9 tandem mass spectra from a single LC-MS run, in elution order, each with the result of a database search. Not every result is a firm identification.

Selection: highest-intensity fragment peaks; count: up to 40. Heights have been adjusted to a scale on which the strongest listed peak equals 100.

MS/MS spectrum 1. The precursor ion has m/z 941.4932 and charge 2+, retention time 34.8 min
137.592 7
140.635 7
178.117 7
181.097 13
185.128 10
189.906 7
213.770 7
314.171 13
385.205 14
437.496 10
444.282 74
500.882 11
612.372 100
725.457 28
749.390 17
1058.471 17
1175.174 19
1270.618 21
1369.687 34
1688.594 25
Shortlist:
- IAEAKDED(cam)EVIPAPTVK (confidence 0.20)
- IAEAKD(cam)EDEVIPAPTVK (confidence 0.20)
- IAEAKDE(cam)DEVIPAPTVK (confidence 0.15)
- IAEAKDEDE(cam)VIPAPTVK (confidence 0.15)
Localization is not certain.
Marked peaks, assuming the first:
185.128 b2
314.171 b3
385.205 b4
444.282 y4
612.372 y6
725.457 y7
749.390 y13 2+
1058.471 b9
1270.618 b11
1369.687 y12

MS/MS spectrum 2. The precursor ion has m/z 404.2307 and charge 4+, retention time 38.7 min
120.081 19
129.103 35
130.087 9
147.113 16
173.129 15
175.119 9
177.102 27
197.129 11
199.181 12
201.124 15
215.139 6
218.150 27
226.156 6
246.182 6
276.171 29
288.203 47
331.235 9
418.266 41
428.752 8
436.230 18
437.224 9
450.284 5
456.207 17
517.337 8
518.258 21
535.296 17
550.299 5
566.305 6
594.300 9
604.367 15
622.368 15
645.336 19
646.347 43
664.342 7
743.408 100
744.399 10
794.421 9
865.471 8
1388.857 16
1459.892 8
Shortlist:
- (cam)-FVGHKGDVLSVSIAK (confidence 0.15)
- FVGH(cam)KGDVLSVSIAK (confidence 0.10)
- FVGHKGD(cam)VLSVSIAK (confidence 0.05)
Localization is not certain.
Marked peaks, assuming the first:
120.081 imm F
129.103 y1-H2O
130.087 y1-NH3
147.113 y1
177.102 a1
201.124 y2-NH3
218.150 y2
276.171 a2
331.235 y3
418.266 y4
517.337 y5
604.367 y6

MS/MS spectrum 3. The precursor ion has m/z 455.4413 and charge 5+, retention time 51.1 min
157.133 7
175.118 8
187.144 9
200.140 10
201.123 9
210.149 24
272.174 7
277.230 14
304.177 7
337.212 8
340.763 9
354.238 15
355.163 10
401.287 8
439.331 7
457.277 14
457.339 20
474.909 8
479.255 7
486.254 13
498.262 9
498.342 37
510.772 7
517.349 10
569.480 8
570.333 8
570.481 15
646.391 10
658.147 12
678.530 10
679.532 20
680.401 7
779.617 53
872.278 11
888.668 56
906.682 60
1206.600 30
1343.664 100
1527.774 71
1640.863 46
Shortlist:
- FDLGSLLALHGEGSTEEKGK(cam)K (confidence 0.20)
- FDLGSLLALHGEGSTEEK(cam)GKK (confidence 0.15)
Localization is not certain.
Marked peaks, assuming the first:
486.254 y13 3+
510.772 y9 2+
517.349 y4
646.391 y5
1206.600 y11
1343.664 y12
1527.774 y14
1640.863 y15

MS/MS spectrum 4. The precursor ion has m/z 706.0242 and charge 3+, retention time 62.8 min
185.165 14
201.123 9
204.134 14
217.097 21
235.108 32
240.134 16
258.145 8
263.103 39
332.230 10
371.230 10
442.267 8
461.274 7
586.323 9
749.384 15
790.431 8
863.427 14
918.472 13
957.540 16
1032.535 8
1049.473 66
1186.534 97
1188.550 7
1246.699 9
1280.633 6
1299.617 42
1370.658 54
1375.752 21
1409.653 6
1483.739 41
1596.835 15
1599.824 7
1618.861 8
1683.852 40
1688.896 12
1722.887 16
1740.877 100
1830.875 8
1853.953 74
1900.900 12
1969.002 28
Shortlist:
- FDLGSLLALHGEGS(fo)TEEKGK (confidence 0.50)
- FDLGSLLALHGEGST(fo)EEKGK (confidence 0.35)
Localization is not certain.
Marked peaks, assuming the first:
201.123 int SL
204.134 y2
235.108 a2
240.134 int EK-H2O
258.145 int EK
263.103 b2
332.230 y3
371.230 int LGSL
461.274 y4
918.472 y18-H2O 2+
1049.473 y10
1186.534 y11
1299.617 y12
1370.658 y13
1483.739 y14
1596.835 y15
1683.852 y16
1722.887 y17-H2O
1740.877 y17
1853.953 y18
1969.002 y19

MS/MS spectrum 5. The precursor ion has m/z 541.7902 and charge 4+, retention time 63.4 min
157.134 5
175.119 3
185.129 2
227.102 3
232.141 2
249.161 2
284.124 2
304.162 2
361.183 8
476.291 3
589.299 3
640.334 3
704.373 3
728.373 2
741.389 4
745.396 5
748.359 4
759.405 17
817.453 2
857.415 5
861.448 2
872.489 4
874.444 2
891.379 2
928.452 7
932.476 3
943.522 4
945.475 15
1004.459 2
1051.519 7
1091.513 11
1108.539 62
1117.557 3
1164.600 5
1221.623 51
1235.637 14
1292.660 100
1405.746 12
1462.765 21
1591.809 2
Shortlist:
- FKLSPEGIAIYAERVEE(cam)R (confidence 0.45)
- FKLSPEGIAIYAERVE(cam)ER (confidence 0.25)
Localization is not certain.
Marked peaks, assuming the first:
157.134 int IA-CO
175.119 y1
185.129 int IA
227.102 int PE
284.124 int PEG
361.183 y2
476.291 b4
589.299 y4
728.373 y5-NH3
741.389 b7-H2O
745.396 y5
759.405 b7
857.415 y6-NH3
872.489 b8
874.444 y6
928.452 y7-NH3
943.522 b9
945.475 y7
1091.513 y8-NH3
1108.539 y8
1221.623 y9
1292.660 y10
1405.746 y11
1462.765 y12
1591.809 y13

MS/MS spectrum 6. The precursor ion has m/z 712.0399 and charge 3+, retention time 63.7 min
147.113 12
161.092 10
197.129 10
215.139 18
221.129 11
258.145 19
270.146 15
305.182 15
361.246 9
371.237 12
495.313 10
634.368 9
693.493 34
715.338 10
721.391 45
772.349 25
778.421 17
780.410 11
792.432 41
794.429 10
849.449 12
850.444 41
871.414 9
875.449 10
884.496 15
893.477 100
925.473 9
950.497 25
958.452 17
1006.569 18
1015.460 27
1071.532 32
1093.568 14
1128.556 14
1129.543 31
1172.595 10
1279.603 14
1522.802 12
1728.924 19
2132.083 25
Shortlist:
- LKDEND(cam)VSGLITASC(cam)LLTK (confidence 0.20)
- LKD(cam)ENDVSGLITASC(cam)LLTK (confidence 0.15)
- LKDE(cam)NDVSGLITASC(cam)LLTK (confidence 0.15)
- (cam)-LKDENDVSGLITASC(cam)LLTK (confidence 0.10)
Localization is not certain.
Marked peaks, assuming the first:
147.113 y1
197.129 int IT-H2O
215.139 int IT
258.145 int SGL
361.246 y3
634.368 y5
721.391 y6
772.349 b6
792.432 y7
871.414 b7
893.477 y8
958.452 b8
1006.569 y9
1015.460 b9
1128.556 b10

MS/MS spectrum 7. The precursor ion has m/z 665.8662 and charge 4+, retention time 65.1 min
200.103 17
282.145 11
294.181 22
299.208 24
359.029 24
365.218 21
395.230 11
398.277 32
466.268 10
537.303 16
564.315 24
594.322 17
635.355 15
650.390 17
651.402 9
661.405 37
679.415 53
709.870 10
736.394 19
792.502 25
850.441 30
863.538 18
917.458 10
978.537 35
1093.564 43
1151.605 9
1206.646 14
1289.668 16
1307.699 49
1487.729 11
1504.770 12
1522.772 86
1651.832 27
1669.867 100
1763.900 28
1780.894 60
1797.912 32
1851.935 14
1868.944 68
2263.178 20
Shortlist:
- (cam)-LKVPPSIAQFSQTLDKNTAAQAFK (confidence 0.55)
- LK(cam)VPPSIAQFSQTLDKNTAAQAFK (confidence 0.15)
Localization is not certain.
Marked peaks, assuming the first:
200.103 int AQ
282.145 int PPS
294.181 y2
299.208 b2
365.218 y3
395.230 int PPSI
398.277 b3
466.268 int PPSIA
564.315 y5
594.322 int PPSIAQ
635.355 y6
661.405 b6-H2O
679.415 b6
709.870 y13-NH3 2+
736.394 y7
792.502 b7
850.441 y8
863.538 b8
978.537 y9
1093.564 y10
1206.646 y11
1307.699 y12
1504.770 y14-H2O
1522.772 y14
1651.832 y15-H2O
1669.867 y15
1780.894 y16-NH3
1797.912 y16
1851.935 y17-NH3
1868.944 y17
2263.178 y21

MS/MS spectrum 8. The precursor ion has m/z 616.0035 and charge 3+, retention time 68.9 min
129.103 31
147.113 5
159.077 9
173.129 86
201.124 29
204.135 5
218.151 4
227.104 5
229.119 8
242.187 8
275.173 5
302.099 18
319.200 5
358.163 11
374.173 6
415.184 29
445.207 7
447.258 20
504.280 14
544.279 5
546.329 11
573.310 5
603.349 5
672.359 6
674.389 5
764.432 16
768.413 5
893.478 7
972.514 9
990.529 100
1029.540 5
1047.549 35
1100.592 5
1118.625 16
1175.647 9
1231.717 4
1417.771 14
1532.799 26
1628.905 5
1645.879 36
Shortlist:
- SLLDE(cam)LKPEFAVGATAK (confidence 0.35)
- SLLD(cam)ELKPEFAVGATAK (confidence 0.30)
- SLLDELK(cam)PEFAVGATAK (confidence 0.10)
Localization is not certain.
Marked peaks, assuming the first:
129.103 y1-H2O
147.113 y1
173.129 a2
201.124 b2
218.151 y2
227.104 int PE
229.119 int LD
242.187 int LK
302.099 int DE(cam)
319.200 y3
374.173 int PEF
415.184 int LDE(cam)
445.207 int PEFA
447.258 y5
544.279 int PEFAV
546.329 y6
764.432 y8
893.478 y9
972.514 y10-H2O
990.529 y10
1118.625 y11
1231.717 y12
1417.771 y13
1532.799 y14
1645.879 y15

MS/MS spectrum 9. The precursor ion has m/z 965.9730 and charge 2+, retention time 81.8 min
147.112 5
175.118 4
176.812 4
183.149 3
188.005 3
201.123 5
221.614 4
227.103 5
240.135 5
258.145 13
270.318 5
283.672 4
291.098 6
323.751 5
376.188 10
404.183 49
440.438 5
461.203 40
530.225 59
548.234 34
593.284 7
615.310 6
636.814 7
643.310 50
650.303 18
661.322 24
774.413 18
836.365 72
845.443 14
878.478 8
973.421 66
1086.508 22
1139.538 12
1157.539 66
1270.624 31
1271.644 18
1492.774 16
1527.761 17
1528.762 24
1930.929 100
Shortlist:
- (fo)-FDLGSLLALHGEGSTEEK (confidence 0.90)
Marked peaks:
147.112 y1
201.123 int SL
258.145 y2-H2O
291.098 b2
376.188 a3
404.183 b3
461.203 b4
530.225 b5-H2O
548.234 b5
593.284 y5
643.310 b6-H2O
650.303 y6
661.322 b6
774.413 b7
836.365 y8
845.443 b8
973.421 y9
1086.508 y10
1139.538 y11-H2O
1157.539 y11
1270.624 y12
1527.761 y15
1528.762 y15 isotope

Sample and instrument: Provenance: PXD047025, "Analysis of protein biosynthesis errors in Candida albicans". The sample was sourced from Candida albicans. Recorded for this sample: strain: T0; genotype: wild type; material: cells; medium: YPD; time: exponential phase (OD 1.0-1.5). Proteins were proteolysed with trypsin. Measurements were performed with Q Exactive as the instrument.